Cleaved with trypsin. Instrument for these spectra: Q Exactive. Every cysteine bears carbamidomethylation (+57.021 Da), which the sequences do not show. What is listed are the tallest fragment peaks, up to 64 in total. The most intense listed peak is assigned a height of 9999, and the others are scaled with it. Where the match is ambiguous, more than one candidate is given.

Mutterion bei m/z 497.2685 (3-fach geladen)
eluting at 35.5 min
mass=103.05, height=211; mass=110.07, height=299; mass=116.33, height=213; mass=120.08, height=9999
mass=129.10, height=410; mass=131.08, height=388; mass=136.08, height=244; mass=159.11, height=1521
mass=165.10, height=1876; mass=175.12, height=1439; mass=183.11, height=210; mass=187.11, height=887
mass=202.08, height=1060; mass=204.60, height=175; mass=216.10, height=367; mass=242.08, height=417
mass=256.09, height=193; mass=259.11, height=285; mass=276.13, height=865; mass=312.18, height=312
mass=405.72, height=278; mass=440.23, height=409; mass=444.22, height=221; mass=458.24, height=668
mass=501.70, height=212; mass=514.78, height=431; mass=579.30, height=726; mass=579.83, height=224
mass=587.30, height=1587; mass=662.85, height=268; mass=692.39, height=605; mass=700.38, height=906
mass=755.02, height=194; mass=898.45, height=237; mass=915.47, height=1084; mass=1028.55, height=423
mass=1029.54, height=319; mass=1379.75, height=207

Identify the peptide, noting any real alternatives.
FQSVISQLFQHR (prob. 0.99)

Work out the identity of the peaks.
175.12,y1
312.18,y2
440.23,y3
587.30,y4
700.38,y5
915.47,y7
458.24,y7++
1028.55,y8
514.78,y8++
276.13,b2
898.45,y7-NH3
662.85,y11-H2O++
259.11,b2-NH3
444.22,b4-H2O
187.11,SV internal
216.10,QS internal
110.07,immonium H
120.08,immonium F

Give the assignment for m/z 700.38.
The peak at m/z 700.38 belongs to y5, i.e. the last 5 residues (LFQHR), charge 1+.

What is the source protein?
ATP-dependent Clp protease proteolytic subunit (GSMUA_83800.1, A0A8D6ZLU0, Musa acuminata), residues 112 to 123; it is shared, with other genes numbering 2.

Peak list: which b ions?
b2.

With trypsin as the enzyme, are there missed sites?
Zero missed sites.